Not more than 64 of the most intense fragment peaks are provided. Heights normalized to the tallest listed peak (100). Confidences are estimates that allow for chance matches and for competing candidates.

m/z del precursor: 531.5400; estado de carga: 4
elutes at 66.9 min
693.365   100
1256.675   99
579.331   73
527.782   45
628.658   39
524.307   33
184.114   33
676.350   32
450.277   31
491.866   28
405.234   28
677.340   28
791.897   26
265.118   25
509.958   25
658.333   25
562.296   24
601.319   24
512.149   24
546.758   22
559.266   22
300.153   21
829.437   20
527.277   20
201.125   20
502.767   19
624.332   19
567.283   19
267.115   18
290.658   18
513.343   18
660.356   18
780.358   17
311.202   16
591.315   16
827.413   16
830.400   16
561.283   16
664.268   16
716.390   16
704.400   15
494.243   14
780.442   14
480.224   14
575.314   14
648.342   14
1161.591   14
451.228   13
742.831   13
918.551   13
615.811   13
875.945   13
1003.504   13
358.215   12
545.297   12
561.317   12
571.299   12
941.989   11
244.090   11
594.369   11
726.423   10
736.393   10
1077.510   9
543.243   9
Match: KLDLAYYHELALNEFRK
Estimated probability: 99%
PTMs: none
Molecular formula: C99H151N25O27
Monoisotopic mass: 2122.1211 Da
Error: +4.6 ppm
Explained intensity: 40%
Bonds covered: 9 of 16
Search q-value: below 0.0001
Source protein: Malate synthase (Fjoh_1738, A5FJ45)
Residues the ladder does not order: K1-L4, L10-L12, F15-K17
Annotation: y(3) at 450.277, y(4) at 579.331, y(5) at 693.365, y(10) at 1256.675, y(12)++ at 791.897, y(13)++ at 827.413, b(6) at 704.400, b(8)++ at 502.767, b(9)++ at 567.283, y(4)-H2O at 561.317, y(4)-NH3 at 562.296, y(5)-NH3 at 676.350, b(5)-NH3 at 524.307, b(8)-NH3++ at 494.243, p-NH3++++ at 527.277, DLA internal at 300.153, HELA internal at 451.228

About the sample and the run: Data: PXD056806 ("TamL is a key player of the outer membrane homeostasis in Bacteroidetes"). The sample originates from Flavobacterium johnsoniae. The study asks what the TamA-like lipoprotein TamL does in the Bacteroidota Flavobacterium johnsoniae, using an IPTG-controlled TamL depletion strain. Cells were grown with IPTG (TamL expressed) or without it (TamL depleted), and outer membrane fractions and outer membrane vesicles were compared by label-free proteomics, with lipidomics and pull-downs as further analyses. The enzyme used for digestion was trypsin. Instrument | timsTOF Pro.